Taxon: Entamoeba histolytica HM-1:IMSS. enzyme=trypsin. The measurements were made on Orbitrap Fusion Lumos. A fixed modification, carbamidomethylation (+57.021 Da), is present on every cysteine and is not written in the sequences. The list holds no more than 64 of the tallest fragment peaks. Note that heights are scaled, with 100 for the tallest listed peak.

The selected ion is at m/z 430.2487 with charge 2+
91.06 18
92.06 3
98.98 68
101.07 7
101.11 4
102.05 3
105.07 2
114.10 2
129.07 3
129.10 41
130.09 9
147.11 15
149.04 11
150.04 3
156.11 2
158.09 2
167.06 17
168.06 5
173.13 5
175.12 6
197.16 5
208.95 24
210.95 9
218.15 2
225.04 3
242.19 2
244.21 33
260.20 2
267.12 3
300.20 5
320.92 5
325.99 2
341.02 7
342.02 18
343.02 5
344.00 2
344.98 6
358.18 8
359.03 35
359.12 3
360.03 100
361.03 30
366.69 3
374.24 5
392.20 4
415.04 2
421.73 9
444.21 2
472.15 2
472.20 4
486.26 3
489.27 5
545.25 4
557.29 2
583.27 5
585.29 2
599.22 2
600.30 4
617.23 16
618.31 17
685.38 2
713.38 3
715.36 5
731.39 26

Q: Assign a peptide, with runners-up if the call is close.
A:
  KLEDNLK, high, 99%

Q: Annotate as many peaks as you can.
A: y1 at 147.11, y2 at 260.20, y3 at 374.24, y4 at 489.27, y5 at 618.31, y6 at 731.39, b2 at 242.19, b4 at 486.26, b5 at 600.30, b6 at 713.38, y1-H2O at 129.10, y1-NH3 at 130.09, b5-NH3 at 583.27, a1 at 101.11, a6 at 685.38, p-NH3 2+ at 421.73, imm(E) at 102.05

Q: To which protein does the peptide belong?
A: Myosin heavy chain (EHI_110180, C4LU72), residues 1276 to 1282.